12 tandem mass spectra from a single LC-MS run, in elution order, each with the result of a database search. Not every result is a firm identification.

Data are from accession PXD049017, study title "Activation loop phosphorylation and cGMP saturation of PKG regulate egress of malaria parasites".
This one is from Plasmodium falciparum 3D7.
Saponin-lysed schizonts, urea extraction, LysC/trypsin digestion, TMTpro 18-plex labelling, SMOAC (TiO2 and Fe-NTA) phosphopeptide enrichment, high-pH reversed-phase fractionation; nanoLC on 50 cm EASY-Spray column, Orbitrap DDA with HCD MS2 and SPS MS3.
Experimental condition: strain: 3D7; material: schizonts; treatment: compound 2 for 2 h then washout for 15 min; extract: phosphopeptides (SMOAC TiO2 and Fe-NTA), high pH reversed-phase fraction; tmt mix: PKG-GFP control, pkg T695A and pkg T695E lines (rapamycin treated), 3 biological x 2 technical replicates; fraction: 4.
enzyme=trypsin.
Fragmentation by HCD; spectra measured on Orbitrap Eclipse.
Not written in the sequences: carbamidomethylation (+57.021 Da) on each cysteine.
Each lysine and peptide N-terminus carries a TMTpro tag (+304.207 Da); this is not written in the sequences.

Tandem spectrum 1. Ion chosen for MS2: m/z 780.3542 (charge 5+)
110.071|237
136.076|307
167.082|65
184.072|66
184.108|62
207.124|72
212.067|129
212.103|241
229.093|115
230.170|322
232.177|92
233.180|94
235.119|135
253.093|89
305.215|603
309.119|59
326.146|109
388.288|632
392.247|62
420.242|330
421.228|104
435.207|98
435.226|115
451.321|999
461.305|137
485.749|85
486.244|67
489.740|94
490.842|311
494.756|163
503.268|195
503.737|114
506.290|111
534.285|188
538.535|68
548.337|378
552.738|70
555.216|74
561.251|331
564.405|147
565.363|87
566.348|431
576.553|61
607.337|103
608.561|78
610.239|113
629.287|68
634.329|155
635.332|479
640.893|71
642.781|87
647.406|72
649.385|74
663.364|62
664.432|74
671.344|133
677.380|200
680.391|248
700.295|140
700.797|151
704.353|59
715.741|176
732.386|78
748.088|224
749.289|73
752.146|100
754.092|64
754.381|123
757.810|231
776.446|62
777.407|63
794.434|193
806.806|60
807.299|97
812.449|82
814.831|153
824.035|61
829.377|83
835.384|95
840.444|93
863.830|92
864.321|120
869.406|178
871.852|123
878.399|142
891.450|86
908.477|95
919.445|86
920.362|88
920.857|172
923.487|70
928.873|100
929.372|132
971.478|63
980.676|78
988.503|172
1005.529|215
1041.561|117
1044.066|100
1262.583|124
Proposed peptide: DNHT(+79.97)DHDYDDNNNVKDEYPNNNDK
ID confidence: near certain, 99%
Modified residues: phosphorylation on T4
Precursor error: +0.3 ppm
Species: Plasmodium falciparum
Fragment ions: 451.32 is y1, 566.35 is y2, 680.39 is y3, 794.43 is y4, 908.48 is y5, 1005.53 is y6, 503.27 is y6^2, 420.24 is b1, 534.29 is b2, 671.34 is b3, 610.24 is b7^2, 749.29 is b9^2, 806.81 is b10^2, 548.34 is y2-H2O, 663.36 is y3-NH3, 777.41 is y4-NH3, 891.45 is y5-NH3, 988.50 is y6-NH3, 494.76 is y6-NH3^2, 754.38 is b4-H3PO4, 869.41 is b5-H3PO4, 435.21 is b5-H3PO4^2, 503.74 is b6-H3PO4^2, 561.25 is b7-H3PO4^2, 642.78 is b8-H3PO4^2, 700.30 is b9-H3PO4^2, 757.81 is b10-H3PO4^2, 814.83 is b11-H3PO4^2, 871.85 is b12-H3PO4^2, 928.87 is b13-H3PO4^2, 392.25 is a1, 506.29 is a2, 184.11 is int PN-CO, 212.10 is int PN, 229.09 is int NN, 253.09 is int DH, 326.15 is int PNN, 555.22 is int PNNND, 647.41 is int VKD, 677.38 is int KDE, 776.45 is int VKDE, 840.44 is int KDEY, 110.07 is imm H, 136.08 is imm Y, 305.22 is whole tag, 700.80 is b9-H3PO4^2+i, 929.37 is b13-H3PO4^2+i

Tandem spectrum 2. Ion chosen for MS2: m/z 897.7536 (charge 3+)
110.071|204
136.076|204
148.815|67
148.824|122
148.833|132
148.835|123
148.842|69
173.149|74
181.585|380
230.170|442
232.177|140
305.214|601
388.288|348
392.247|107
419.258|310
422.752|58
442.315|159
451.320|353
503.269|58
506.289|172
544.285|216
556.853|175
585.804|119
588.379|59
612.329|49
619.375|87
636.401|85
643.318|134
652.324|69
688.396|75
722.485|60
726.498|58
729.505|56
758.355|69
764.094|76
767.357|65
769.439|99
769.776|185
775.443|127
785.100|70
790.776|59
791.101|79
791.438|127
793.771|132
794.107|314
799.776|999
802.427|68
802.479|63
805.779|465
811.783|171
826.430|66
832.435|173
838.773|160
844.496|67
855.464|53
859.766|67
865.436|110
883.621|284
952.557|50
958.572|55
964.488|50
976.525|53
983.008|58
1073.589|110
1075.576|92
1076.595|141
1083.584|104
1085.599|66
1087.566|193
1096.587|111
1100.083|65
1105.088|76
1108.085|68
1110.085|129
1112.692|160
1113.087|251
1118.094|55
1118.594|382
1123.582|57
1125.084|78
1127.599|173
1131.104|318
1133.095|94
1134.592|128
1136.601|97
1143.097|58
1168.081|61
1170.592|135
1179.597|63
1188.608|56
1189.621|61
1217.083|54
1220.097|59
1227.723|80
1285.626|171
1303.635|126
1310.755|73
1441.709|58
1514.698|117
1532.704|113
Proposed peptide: YIY(+79.97)NDT(+79.97)DDDNDKK
ID confidence: likely, 70%
Next best: Y(+79.97)IY(+79.97)NDTDDDNDKK (long shot, 20%)
Species: Plasmodium falciparum
Fragment ions for the first candidate: 451.32 is y1, 883.62 is y2, 442.32 is y2^2, 1112.69 is y4, 556.85 is y4^2, 1227.72 is y5, 136.08 is imm Y, 305.21 is whole tag

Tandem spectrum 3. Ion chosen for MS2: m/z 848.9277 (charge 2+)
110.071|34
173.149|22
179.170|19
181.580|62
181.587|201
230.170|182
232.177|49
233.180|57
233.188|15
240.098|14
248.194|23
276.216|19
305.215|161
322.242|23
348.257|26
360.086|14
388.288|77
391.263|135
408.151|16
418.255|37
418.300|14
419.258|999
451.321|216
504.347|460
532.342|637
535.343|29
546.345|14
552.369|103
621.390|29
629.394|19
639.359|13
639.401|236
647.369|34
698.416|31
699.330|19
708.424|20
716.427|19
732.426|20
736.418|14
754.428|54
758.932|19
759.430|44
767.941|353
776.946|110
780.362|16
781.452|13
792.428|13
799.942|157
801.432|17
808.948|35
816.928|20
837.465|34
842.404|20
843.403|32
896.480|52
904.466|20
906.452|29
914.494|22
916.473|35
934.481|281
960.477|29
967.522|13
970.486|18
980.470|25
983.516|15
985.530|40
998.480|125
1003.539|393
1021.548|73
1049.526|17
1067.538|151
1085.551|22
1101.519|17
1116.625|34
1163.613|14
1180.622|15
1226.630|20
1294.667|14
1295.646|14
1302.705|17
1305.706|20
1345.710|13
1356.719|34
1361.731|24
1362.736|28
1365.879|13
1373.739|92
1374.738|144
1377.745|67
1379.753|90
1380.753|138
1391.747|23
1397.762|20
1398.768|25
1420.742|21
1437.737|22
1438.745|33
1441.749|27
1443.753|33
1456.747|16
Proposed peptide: NIPS(+79.97)M(+15.99)DSTK
ID confidence: near certain, 99%
Modified residues: phosphorylation on S4 and oxidation on M5
Precursor error: +0.5 ppm
Species: Plasmodium falciparum
Fragment ions: 451.32 is y1, 552.37 is y2, 639.40 is y3, 754.43 is y4, 419.26 is b1, 532.34 is b2, 629.39 is b3, 535.34 is y2-NH3, 621.39 is y3-H2O, 736.42 is y4-H2O, 837.47 is y5-CH4SO, 970.49 is y6-H3PO4, 1067.54 is y7-H3PO4, 1101.52 is y7-CH4SO, 1180.62 is y8-H3PO4, 698.42 is b4-H3PO4, 960.48 is b6-H3PO4, 391.26 is a1, 504.35 is a2, 799.94 is prec-H3PO4^2, 816.93 is prec-CH4SO^2, 305.22 is whole tag

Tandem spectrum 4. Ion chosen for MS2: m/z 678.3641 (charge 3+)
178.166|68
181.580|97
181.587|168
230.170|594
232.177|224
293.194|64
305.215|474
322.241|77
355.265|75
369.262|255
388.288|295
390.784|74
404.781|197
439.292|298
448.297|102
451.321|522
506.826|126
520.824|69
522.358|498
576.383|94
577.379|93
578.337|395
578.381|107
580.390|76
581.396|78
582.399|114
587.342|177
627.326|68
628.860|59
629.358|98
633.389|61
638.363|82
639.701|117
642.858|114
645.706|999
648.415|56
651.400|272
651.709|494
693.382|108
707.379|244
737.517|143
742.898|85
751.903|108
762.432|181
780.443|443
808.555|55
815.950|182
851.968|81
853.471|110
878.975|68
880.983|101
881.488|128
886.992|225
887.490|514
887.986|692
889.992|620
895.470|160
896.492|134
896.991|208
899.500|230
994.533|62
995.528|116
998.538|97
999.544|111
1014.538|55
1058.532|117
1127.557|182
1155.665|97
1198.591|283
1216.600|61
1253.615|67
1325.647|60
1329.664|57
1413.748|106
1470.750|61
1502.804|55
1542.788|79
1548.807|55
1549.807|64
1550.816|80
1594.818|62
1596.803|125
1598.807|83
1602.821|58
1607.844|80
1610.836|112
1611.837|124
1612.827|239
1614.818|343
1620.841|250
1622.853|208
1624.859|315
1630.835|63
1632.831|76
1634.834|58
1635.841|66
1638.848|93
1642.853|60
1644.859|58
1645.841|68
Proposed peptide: KAS(+79.97)YDEEAK
ID confidence: near certain, 99%
Modified residues: phosphorylation on S3
Precursor error: +0.2 ppm
Species: Plasmodium falciparum
Fragment ions: 451.32 is y1, 522.36 is y2, 651.40 is y3, 780.44 is y4, 895.47 is y5, 1058.53 is y6, 737.52 is b1, 369.26 is b1^2, 808.56 is b2, 404.78 is b2^2, 627.33 is b5^2, 633.39 is y3-H2O, 762.43 is y4-H2O, 1127.56 is y7-H3PO4, 1198.59 is y8-H3PO4, 439.29 is b3-H3PO4^2, 520.82 is b4-H3PO4^2, 1155.67 is b5-H3PO4, 578.34 is b5-H3PO4^2, 642.86 is b6-H3PO4^2, 1413.75 is b7-H3PO4, 707.38 is b7-H3PO4^2, 742.90 is b8-H3PO4^2, 645.71 is prec-H3PO4^3, 305.22 is whole tag

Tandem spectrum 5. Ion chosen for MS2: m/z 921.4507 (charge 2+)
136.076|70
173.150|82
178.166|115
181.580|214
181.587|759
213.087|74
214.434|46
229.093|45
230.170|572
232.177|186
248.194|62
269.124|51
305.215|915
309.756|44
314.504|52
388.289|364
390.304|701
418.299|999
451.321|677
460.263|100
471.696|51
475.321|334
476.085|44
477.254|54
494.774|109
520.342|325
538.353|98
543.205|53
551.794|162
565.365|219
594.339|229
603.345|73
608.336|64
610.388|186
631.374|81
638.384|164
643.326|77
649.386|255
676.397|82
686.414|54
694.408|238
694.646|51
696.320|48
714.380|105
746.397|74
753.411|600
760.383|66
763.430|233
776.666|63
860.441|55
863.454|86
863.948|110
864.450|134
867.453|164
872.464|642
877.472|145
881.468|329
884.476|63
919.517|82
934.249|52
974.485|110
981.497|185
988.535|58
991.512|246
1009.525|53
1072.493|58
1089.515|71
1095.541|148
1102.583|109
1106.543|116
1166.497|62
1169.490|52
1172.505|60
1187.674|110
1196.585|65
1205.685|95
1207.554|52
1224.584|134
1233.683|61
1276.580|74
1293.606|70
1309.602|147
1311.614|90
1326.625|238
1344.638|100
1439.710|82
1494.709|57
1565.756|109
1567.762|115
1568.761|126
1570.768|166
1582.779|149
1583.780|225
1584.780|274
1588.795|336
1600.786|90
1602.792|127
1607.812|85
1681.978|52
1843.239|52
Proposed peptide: IGYDNNNES(+79.97)K
ID confidence: near certain, 99%
Modified residues: phosphorylation on S9
Precursor error: +0.8 ppm
Species: Plasmodium falciparum
Fragment ions: 451.32 is y1, 418.30 is b1, 475.32 is b2, 638.38 is b3, 753.41 is b4, 867.45 is b5, 981.50 is b6, 1095.54 is b7, 1224.58 is b8, 520.34 is y2-H3PO4, 649.39 is y3-H3PO4, 763.43 is y4-H3PO4, 877.47 is y5-H3PO4, 991.51 is y6-H3PO4, 1106.54 is y7-H3PO4, 1326.63 is y9-H3PO4, 1207.55 is b8-NH3, 1293.61 is b9-H3PO4, 390.30 is a1, 610.39 is a3, 1196.59 is a8, 872.46 is prec-H3PO4^2, 136.08 is imm Y, 305.22 is whole tag

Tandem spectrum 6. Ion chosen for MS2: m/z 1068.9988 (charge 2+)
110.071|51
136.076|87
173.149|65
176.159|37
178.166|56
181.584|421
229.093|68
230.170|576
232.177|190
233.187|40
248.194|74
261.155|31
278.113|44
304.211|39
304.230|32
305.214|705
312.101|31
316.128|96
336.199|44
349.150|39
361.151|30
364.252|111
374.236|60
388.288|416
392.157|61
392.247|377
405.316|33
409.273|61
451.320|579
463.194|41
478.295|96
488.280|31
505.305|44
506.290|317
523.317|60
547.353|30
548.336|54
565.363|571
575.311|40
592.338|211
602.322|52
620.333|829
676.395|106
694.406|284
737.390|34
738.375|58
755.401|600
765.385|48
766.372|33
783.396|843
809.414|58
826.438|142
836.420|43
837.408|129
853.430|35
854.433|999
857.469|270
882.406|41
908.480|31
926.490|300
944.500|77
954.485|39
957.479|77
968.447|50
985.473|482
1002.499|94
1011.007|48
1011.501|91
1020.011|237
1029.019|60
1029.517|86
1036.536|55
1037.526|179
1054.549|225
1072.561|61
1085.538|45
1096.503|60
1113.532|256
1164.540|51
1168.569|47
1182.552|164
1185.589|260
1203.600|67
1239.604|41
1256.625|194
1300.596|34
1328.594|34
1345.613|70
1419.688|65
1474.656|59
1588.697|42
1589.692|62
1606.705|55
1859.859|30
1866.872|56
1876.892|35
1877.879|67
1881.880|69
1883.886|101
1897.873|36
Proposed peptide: SNNYAMQS(+79.97)YENK
ID confidence: near certain, 99%
Modified residues: phosphorylation on S8
Precursor error: -0.6 ppm
Species: Plasmodium falciparum
Fragment ions: 451.32 is y1, 565.36 is y2, 694.41 is y3, 857.47 is y4, 392.25 is b1, 506.29 is b2, 620.33 is b3, 783.40 is b4, 854.43 is b5, 985.47 is b6, 1113.53 is b7, 547.35 is y2-H2O, 548.34 is y2-NH3, 676.40 is y3-H2O, 926.49 is y5-H3PO4, 1054.55 is y6-H3PO4, 1185.59 is y7-H3PO4, 1256.63 is y8-H3PO4, 1419.69 is y9-H3PO4, 488.28 is b2-H2O, 602.32 is b3-H2O, 765.39 is b4-H2O, 766.37 is b4-NH3, 836.42 is b5-H2O, 837.41 is b5-NH3, 968.45 is b6-NH3, 1096.50 is b7-NH3, 1182.55 is b8-H3PO4, 1345.61 is b9-H3PO4, 1474.66 is b10-H3PO4, 1588.70 is b11-H3PO4, 364.25 is a1, 478.30 is a2, 592.34 is a3, 755.40 is a4, 826.44 is a5, 957.48 is a6, 1085.54 is a7, 1020.01 is prec-H3PO4^2, 229.09 is int NN, 278.11 is int NY, 349.15 is int NYA, 392.16 is int NNY, 463.19 is int NNYA, 136.08 is imm Y, 305.21 is whole tag, 1589.69 is b11-H3PO4+i

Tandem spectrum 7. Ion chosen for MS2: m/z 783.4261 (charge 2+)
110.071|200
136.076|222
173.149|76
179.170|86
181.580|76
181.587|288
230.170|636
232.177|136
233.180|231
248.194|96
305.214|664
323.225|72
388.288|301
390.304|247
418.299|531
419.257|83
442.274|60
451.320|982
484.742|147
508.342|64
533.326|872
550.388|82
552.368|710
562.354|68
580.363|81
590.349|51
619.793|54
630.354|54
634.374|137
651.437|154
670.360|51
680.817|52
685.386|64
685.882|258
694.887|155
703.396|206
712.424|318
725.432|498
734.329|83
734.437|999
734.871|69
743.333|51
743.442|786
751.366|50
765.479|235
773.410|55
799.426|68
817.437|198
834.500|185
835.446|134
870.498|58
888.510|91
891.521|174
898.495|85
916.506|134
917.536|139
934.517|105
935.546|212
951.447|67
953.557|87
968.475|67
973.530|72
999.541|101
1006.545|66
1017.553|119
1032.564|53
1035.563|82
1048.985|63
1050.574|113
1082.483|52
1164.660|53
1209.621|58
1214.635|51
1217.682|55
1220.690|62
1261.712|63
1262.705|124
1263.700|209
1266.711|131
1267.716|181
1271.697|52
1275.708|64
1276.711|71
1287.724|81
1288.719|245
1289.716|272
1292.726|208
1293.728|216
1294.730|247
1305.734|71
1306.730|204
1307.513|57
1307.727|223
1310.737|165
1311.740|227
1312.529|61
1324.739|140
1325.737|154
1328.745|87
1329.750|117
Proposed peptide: LDTS(+79.97)NVTK
ID confidence: near certain, 99%
Modified residues: phosphorylation on S4
Precursor error: +1.1 ppm
Species: Plasmodium falciparum
Fragment ions: 451.32 is y1, 552.37 is y2, 651.44 is y3, 765.48 is y4, 418.30 is b1, 533.33 is b2, 634.37 is b3, 834.50 is y5-H3PO4, 935.55 is y6-H3PO4, 1050.57 is y7-H3PO4, 703.40 is b4-H3PO4, 817.44 is b5-H3PO4, 916.51 is b6-H3PO4, 1017.55 is b7-H3PO4, 390.30 is a1, 734.44 is prec-H3PO4^2, 305.21 is whole tag

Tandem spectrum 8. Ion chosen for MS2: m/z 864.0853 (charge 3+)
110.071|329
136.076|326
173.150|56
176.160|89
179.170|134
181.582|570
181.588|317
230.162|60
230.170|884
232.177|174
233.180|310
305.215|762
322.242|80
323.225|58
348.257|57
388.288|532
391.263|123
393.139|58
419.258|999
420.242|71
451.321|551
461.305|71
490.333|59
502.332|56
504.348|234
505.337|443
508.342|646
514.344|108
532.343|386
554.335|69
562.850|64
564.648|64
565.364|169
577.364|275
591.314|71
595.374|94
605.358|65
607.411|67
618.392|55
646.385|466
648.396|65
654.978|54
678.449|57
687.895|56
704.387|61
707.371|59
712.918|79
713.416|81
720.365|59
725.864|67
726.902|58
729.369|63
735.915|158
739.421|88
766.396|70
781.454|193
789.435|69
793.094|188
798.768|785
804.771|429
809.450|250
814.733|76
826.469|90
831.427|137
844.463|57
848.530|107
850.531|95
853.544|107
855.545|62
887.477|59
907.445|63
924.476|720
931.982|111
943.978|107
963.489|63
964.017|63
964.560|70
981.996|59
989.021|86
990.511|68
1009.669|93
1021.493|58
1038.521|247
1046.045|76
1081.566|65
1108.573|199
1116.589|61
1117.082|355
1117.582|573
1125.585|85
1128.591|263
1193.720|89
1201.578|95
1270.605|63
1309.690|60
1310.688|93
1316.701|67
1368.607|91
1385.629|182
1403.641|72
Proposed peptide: NINYDNYS(+79.97)DKS(+79.97)GK
ID confidence: very likely, 95%
Modified residues: phosphorylation on S8 and phosphorylation on S11
Precursor error: +0.2 ppm
Species: Plasmodium falciparum
Fragment ions: 451.32 is y1, 508.34 is y2, 419.26 is b1, 532.34 is b2, 646.39 is b3, 809.45 is b4, 924.48 is b5, 1038.52 is b6, 1201.58 is b7, 490.33 is y2-H2O, 577.36 is y3-H3PO4, 1009.67 is y4-H3PO4, 505.34 is y4-H3PO4^2, 562.85 is y5-H3PO4^2, 907.45 is b5-NH3, 1021.49 is b6-NH3, 1270.61 is b8-H3PO4, 1385.63 is b9-H3PO4, 391.26 is a1, 504.35 is a2, 618.39 is a3, 781.45 is a4, 831.43 is prec-H3PO4^3, 393.14 is int NYD, 136.08 is imm Y, 305.22 is whole tag

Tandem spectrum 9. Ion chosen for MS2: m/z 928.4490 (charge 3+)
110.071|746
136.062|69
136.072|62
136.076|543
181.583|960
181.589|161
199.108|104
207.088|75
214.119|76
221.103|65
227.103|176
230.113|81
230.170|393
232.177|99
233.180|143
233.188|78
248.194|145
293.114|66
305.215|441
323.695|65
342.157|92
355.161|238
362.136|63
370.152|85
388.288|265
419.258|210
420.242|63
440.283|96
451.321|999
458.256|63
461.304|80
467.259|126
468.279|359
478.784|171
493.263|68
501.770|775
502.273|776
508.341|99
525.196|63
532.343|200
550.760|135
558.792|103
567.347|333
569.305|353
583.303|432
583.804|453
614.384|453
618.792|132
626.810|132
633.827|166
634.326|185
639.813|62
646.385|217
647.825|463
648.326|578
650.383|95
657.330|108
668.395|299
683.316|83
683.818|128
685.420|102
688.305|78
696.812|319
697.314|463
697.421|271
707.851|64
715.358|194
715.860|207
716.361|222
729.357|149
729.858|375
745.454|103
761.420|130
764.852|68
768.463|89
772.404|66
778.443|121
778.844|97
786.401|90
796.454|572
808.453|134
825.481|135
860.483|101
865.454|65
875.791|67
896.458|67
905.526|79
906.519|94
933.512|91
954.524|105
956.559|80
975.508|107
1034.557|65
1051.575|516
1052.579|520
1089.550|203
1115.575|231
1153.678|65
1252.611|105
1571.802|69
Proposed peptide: YVTQHS(+79.97)YEYLPEQM(+15.99)YK
ID confidence: near certain, 99%
Modified residues: phosphorylation on S6 and oxidation on M14
Precursor error: +1.5 ppm
Species: Plasmodium falciparum
Fragment ions: 451.32 is y1, 614.38 is y2, 761.42 is y3, 1115.58 is y6, 468.28 is b1, 567.35 is b2, 668.40 is b3, 796.45 is b4, 933.51 is b5, 467.26 is b5^2, 550.76 is b6^2, 696.81 is b8^2, 697.42 is y3-CH4SO, 825.48 is y4-CH4SO, 954.52 is y5-CH4SO, 1051.58 is y6-CH4SO, 650.38 is b3-H2O, 778.44 is b4-H2O, 458.26 is b5-H2O^2, 501.77 is b6-H3PO4^2, 583.30 is b7-H3PO4^2, 647.83 is b8-H3PO4^2, 688.31 is b8-NH3^2, 729.36 is b9-H3PO4^2, 440.28 is a1, 768.46 is a4, 355.16 is int PEQ, 110.07 is imm H, 136.08 is imm Y, 305.22 is whole tag, 502.27 is b6-H3PO4^2+i, 583.80 is b7-H3PO4^2+i, 648.33 is b8-H3PO4^2+i, 697.31 is b8^2+i, 1052.58 is y6-CH4SO+i

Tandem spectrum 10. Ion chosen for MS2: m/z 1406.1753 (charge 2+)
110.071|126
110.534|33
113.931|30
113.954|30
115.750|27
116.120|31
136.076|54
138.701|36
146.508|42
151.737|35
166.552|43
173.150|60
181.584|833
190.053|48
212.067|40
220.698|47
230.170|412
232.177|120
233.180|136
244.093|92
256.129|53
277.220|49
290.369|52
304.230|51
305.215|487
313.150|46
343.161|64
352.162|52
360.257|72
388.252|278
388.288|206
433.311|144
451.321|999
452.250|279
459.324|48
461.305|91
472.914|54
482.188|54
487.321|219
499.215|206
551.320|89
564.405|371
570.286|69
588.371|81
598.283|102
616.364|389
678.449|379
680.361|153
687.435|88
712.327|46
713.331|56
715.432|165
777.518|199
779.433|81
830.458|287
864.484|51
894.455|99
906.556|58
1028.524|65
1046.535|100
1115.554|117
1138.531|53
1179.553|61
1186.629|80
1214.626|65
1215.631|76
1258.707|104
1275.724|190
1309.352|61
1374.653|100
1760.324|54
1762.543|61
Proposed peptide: M(+15.99)VEVDS(+79.97)ESVCPGTNEVNLK
ID confidence: toss-up, 55%
Next best: M(+15.99)VEVDSES(+79.97)VCPGTNEVNLK (toss-up, 40%)
Species: Plasmodium falciparum
Fragment ions for the first candidate: 451.32 is y1, 564.41 is y2, 678.45 is y3, 777.52 is y4, 906.56 is y5, 1275.72 is y9, 452.25 is b1, 551.32 is b2, 680.36 is b3, 779.43 is b4, 894.46 is b5, 433.31 is y1-H2O, 1258.71 is y9-NH3, 487.32 is b2-CH4SO, 616.36 is b3-CH4SO, 715.43 is b4-CH4SO, 830.46 is b5-CH4SO, 1179.55 is b8-H3PO4, 256.13 is int PGT, 343.16 is int NEV, 499.22 is int PGTNE, 598.28 is int PGTNEV, 305.22 is whole tag

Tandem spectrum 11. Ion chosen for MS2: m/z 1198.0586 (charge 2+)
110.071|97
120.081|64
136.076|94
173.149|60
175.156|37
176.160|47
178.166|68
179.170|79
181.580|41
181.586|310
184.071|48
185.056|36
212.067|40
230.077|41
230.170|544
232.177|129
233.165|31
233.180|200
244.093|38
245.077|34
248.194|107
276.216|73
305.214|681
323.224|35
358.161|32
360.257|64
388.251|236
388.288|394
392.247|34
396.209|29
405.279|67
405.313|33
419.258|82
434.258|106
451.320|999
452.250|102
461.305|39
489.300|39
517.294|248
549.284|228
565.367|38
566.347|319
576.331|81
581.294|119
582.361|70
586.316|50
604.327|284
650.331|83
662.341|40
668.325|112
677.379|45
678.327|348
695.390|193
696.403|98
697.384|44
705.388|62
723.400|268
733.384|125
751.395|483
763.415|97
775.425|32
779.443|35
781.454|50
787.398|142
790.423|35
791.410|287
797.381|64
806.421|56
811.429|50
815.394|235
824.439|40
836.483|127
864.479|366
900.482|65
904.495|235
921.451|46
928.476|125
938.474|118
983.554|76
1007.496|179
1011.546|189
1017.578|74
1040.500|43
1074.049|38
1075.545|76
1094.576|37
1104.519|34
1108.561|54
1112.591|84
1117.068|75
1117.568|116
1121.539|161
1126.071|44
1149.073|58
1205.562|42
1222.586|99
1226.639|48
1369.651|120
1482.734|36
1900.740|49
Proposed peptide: M(+15.99)ESFIFTNS(+79.97)NEEDK
ID confidence: near certain, 98%
Modified residues: oxidation on M1 and phosphorylation on S9
Precursor error: +3.3 ppm
Species: Plasmodium falciparum
Fragment ions: 451.32 is y1, 566.35 is y2, 695.39 is y3, 824.44 is y4, 938.47 is y5, 452.25 is b1, 581.29 is b2, 668.33 is b3, 815.39 is b4, 928.48 is b5, 1075.55 is b6, 677.38 is y3-H2O, 806.42 is y4-H2O, 921.45 is y5-NH3, 1007.50 is y6-H3PO4, 1121.54 is y7-H3PO4, 1222.59 is y8-H3PO4, 1369.65 is y9-H3PO4, 1482.73 is y10-H3PO4, 517.29 is b2-CH4SO, 604.33 is b3-CH4SO, 751.40 is b4-CH4SO, 797.38 is b4-H2O, 864.48 is b5-CH4SO, 1011.55 is b6-CH4SO, 1112.59 is b7-CH4SO, 1226.64 is b8-CH4SO, 787.40 is a4, 900.48 is a5, 1149.07 is prec-H3PO4^2, 120.08 is imm F, 305.21 is whole tag

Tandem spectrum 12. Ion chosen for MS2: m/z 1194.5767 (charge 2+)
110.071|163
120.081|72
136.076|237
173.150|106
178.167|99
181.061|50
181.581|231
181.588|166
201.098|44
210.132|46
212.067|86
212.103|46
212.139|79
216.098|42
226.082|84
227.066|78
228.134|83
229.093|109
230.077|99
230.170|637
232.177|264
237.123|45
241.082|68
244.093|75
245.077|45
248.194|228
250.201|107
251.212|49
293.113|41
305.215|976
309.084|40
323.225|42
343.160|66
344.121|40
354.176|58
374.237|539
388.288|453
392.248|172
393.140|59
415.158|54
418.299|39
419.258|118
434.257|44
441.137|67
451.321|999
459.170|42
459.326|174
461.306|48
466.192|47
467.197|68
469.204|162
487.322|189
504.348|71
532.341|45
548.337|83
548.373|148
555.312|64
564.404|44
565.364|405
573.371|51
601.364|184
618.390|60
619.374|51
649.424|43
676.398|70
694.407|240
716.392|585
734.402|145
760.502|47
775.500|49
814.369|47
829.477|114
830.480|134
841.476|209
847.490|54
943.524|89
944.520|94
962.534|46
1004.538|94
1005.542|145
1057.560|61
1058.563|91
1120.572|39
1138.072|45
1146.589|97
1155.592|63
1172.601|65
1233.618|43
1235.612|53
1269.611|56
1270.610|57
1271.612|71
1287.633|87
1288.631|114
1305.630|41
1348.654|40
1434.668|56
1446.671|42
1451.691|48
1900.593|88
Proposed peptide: S(+79.97)LNDLNNNDYFENK
ID confidence: near certain, 99%
Modified residues: phosphorylation on S1
Precursor error: +4.1 ppm
Species: Plasmodium falciparum
Fragment ions: 451.32 is y1, 565.36 is y2, 694.41 is y3, 841.48 is y4, 1004.54 is y5, 1233.62 is y7, 814.37 is b4, 548.34 is y2-NH3, 676.40 is y3-H2O, 487.32 is b2-H3PO4, 601.36 is b3-H3PO4, 716.39 is b4-H3PO4, 829.48 is b5-H3PO4, 943.52 is b6-H3PO4, 1057.56 is b7-H3PO4, 343.16 is int LND, 344.12 is int NND, 393.14 is int NDY, 120.08 is imm F, 136.08 is imm Y, 305.22 is whole tag, 944.52 is b6-H3PO4+i